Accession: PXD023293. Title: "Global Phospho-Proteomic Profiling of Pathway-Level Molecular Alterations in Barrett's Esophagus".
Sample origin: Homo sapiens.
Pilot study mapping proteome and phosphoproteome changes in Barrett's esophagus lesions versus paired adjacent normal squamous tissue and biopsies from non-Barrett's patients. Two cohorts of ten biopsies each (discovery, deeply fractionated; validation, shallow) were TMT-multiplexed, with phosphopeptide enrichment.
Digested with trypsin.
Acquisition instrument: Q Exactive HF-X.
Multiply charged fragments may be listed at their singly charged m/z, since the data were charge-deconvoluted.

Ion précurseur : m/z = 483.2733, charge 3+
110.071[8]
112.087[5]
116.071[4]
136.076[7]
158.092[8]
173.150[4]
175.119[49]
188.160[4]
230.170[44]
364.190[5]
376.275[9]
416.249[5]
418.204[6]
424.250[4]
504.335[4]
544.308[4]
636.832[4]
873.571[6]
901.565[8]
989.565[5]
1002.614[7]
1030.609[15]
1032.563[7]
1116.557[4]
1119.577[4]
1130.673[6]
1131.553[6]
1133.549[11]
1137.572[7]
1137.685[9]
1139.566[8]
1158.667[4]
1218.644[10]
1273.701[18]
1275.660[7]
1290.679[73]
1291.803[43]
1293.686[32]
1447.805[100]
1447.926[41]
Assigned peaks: y1 (175.119); y3 (418.204); y6 (1032.563); b1 (416.249); b2 (544.308); b3 (901.565); b4 (1030.609); b5 (1158.667); b6 (1273.701); y1-NH3 (158.092); a3 (873.571); a4 (1002.614); a5 (1130.673); p (1447.805); imm. R-NH3 (112.087); intact tag (230.170)
Best hit: [TMT6plex]-WQK[TMT6plex]EQDR, 0.99
Modified residues: a TMT 6/10/11-plex tag on the N-terminus and a TMT 6/10/11-plex tag on K3; Formula: C58[13C]8H104N16[15N]2O18; Precursor mass error: -0.3 ppm; Bonds covered: 6 of 6; Neutral mass: 1446.798 Da; Order not fixed by the main ion series: none